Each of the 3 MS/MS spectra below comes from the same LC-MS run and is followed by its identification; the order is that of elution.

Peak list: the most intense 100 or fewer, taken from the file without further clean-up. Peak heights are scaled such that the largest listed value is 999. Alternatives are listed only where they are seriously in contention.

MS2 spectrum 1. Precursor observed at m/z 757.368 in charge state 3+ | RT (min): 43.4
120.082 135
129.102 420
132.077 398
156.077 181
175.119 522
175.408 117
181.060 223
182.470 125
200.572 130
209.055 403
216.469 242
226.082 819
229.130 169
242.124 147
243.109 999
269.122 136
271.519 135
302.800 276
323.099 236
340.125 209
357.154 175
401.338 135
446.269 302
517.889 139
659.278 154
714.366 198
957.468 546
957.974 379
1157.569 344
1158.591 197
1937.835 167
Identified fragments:
ion	m/z
y1+	175.119
y4+	446.269
y10+	1157.569
y12++	714.366
y17++	957.468
b2+	243.109
b3+	357.154
y2-NH3+	229.130
b2-NH3+	226.082
b3-NH3+	340.125
int. NPG	269.122
imm F	120.082
y17++ isotope	957.974
Sequences that fit: {"NQNPGNFANRPQEEVESIAR": "90%"}
Cleavages seen: 6 of 19
Protein match: Conidiation-specific protein (Con-10), putative (AFUA_6G03210, Q4WD20)
Location: 4-23
Cleavage: one end was not made by the enzyme
Order not shown by the fragments: N1-Q2, P4-A8, N9-R10, P11-E16, S17-A19

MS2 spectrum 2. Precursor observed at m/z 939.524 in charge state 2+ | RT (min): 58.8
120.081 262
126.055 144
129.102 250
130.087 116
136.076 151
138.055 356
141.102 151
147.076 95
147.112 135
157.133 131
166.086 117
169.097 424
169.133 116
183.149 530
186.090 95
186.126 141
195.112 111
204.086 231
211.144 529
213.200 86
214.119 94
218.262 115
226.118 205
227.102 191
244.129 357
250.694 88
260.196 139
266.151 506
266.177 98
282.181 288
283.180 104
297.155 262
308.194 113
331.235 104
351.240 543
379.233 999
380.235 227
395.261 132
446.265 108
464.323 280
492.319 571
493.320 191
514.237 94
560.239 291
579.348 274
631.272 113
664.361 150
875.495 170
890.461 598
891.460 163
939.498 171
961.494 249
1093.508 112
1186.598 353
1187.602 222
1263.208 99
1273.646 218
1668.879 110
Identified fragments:
ion	m/z
y1+	147.112
y2+	260.196
y3+	331.235
y4+	446.265
y6+	664.361
y8+	890.461
y9+	961.494
y11+	1186.598
y12+	1273.646
b2+	211.144
b3+	308.194
b4+	379.233
b5+	492.319
y1-H2O+	129.102
y1-NH3+	130.087
a2+	183.149
a4+	351.240
a5+	464.323
int. PA-CO	141.102
int. PA	169.097
int. PP	195.112
int. PQ	226.118
int. PE	227.102
int. PPA	266.151
int. PAI	282.181
int. PQA	297.155
int. PAIL	395.261
int. PPAILS	579.348
int. PEFADA	631.272
imm F	120.081
b4+ isotope	380.235
b5+ isotope	493.320
y8+ isotope	891.460
y11+ isotope	1187.602
Sequences that fit: {"LPPAILSPQAPEFADALK": "99%"}
Cleavages seen: 13 of 17
Protein match: Laccase abr2 (abr2, E9RBR0)
Location: 440-457
Cleavage: one end was not made by the enzyme
Order not shown by the fragments: L1-P2, P8-Q9, P11-E12, F13-A14

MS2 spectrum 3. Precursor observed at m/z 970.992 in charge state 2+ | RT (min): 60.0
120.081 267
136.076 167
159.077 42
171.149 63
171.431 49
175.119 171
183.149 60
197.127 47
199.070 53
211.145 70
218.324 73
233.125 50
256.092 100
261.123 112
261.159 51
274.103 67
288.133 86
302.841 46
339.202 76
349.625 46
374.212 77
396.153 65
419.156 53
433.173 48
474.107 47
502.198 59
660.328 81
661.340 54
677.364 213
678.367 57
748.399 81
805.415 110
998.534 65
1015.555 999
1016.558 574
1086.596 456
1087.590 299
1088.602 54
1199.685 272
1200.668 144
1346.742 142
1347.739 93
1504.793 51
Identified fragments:
ion	m/z
y1+	175.119
y5+	677.364
y6+	748.399
y7+	805.415
y9+	1015.555
y10+	1086.596
y11+	1199.685
y12+	1346.742
y14+	1504.793
b3+	274.103
y5-NH3+	660.328
y9-NH3+	998.534
b3-H2O+	256.092
b4-H2O+	419.156
int. GT	159.077
int. PL-CO	183.149
int. PL	211.145
int. PY	261.123
int. FL	261.159
int. APLG	339.202
imm F	120.081
imm Y	136.076
y5+ isotope	678.367
y9+ isotope	1016.558
y10+ isotope	1087.590
y10+ 2nd isotope	1088.602
y12+ isotope	1347.739
Sequences that fit: {"GSEYGTFLAPLGAPYIER": "99%"}
Cleavages seen: 10 of 17
Cleavage: one end was not made by the enzyme
Order not shown by the fragments: G1-E3, G5-T6, P10-L11, P14-E17

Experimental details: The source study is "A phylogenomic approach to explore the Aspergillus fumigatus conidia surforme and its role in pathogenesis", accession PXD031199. Experimental condition: material: conidial surface peptides (trypsin shaving); medium: potato dextrose agar. For digestion, trypsin was used. Acquired on Q Exactive HF.